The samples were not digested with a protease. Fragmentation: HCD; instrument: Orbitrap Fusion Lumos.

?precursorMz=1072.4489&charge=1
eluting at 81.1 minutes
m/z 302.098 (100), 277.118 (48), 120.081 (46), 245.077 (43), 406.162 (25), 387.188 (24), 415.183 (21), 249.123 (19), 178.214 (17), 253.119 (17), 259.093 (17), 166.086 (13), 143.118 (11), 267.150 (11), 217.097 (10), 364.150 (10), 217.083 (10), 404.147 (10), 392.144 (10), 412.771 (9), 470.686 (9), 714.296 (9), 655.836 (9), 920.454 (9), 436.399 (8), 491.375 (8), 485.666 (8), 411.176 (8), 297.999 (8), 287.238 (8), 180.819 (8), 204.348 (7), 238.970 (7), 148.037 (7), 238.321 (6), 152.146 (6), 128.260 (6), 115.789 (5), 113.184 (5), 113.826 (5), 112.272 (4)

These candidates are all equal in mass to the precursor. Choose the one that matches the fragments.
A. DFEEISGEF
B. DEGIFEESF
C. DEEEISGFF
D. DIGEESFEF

B = DEGIFEESF. b and y ions with a match: 2 for A, 5 for B, 2 for C and 2 for D.

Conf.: very strong
Peak annotations: 302.10 -> b3, 277.12 -> int. FE, 120.08 -> Imm-F, 245.08 -> b2, 406.16 -> int. FEE, 387.19 -> a4, 415.18 -> b4, 249.12 -> int. FE-CO, 253.12 -> y2, 259.09 -> int. EE, 166.09 -> y1, 364.15 -> y3-H2O, 217.08 -> a2